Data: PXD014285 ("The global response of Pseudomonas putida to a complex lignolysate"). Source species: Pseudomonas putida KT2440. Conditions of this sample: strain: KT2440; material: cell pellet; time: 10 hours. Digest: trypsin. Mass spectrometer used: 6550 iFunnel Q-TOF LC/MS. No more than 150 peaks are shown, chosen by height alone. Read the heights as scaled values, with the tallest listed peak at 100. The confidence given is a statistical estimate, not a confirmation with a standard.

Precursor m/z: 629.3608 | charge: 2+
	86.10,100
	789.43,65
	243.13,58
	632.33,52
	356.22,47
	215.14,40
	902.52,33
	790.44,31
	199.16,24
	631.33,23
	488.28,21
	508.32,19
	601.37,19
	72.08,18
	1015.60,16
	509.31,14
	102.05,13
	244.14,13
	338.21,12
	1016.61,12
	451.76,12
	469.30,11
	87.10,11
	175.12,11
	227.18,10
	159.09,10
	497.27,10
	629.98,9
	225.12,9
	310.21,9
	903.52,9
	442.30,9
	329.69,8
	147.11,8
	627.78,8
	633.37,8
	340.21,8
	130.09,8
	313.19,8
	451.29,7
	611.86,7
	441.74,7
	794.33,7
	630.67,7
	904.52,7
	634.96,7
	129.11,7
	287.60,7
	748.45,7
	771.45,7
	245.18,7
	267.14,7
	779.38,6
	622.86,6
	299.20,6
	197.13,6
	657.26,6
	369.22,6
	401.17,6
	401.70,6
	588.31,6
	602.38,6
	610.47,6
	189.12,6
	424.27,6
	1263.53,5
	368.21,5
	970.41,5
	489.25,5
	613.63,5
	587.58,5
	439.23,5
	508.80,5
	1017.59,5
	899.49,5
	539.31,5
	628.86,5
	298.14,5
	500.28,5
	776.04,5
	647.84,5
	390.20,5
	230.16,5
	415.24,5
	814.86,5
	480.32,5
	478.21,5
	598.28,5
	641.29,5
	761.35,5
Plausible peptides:
- ELLLGMLELAR (50%)
- ELLLGMLEIAR (50%)
These differ only by I and L, which have the same mass.
Measured neutral mass: 1256.707 Da
Identified fragments for the first candidate:
86.10: imm. L/I
87.10: imm. L/I M+1
102.05: a1
175.12: y1
215.14: a2
225.12: b2-H2O
227.18: int LL
243.13: b2
244.14: b2 M+1
338.21: b3-H2O
356.22: b3
415.24: int LLGM
451.29: b4-H2O
451.76: y8++
469.30: b4
488.28: y4
508.32: b5-H2O
601.37: y5
789.43: y7
790.44: y7 M+1
899.49: b8
902.52: y8
903.52: y8 M+1
904.52: y8 M+2
1015.60: y9
1016.61: y9 M+1